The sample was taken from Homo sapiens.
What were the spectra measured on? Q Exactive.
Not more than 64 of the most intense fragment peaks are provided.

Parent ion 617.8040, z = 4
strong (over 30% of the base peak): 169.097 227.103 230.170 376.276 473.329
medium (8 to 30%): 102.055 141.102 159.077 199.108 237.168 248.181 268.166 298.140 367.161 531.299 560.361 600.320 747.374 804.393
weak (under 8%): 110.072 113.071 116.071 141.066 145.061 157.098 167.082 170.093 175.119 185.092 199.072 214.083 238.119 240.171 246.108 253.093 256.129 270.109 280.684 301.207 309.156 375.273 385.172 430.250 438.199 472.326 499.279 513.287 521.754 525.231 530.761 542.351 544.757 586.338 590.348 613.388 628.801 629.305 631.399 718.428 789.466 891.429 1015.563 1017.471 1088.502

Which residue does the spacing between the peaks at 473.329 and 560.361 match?
The gap is 87.032, which matches serine (S), residue mass 87.032.

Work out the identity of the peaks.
[(376.276, "y1"), (473.329, "y2"), (237.168, "y2²⁺"), (560.361, "y3"), (280.684, "y3²⁺"), (631.399, "y4"), (718.428, "y5"), (789.466, "y6"), (1015.563, "y8"), (301.207, "b1"), (430.250, "b2"), (531.299, "b3"), (747.374, "b5"), (804.393, "b6"), (891.429, "b7"), (542.351, "y3-H2O"), (613.388, "y4-H2O"), (499.279, "y8-H2O²⁺"), (513.287, "b3-H2O"), (600.320, "b4-H2O"), (1017.471, "b9-H3PO4"), (1088.502, "b10-H3PO4"), (141.066, "AS-H2O internal"), (141.102, "AP-CO internal"), (145.061, "GS internal"), (157.098, "SP-CO internal"), (159.077, "AS internal"), (167.082, "SP-H2O internal"), (169.097, "AP internal"), (185.092, "SP internal"), (199.108, "PE-CO internal"), (227.103, "PE internal"), (238.119, "ASP-H2O internal"), (246.108, "SAS internal"), (256.129, "ASP internal"), (268.166, "PAV internal"), (298.140, "PEA internal"), (385.172, "PEAS internal"), (102.055, "imm. E"), (230.170, "intact tag")]

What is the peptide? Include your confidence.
{"[TMT6plex]-AETSEGSGS[Phospho]APAVPEASASPK[TMT6plex]": "high", "[TMT6plex]-AETSEGS[Phospho]GSAPAVPEASASPK[TMT6plex]": "very low"}

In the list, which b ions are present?
b1, b2, b3, b5, b6 and b7.

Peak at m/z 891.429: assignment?
That's b7 at m/z 891.429, in other words the first 7 residues (AETSEGS), charge 1+.

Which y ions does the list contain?
y1, y2, y3, y4, y5, y6 and y8.

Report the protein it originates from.
Methyl-CpG-binding protein 2 (MECP2, P51608), residues 62 to 82.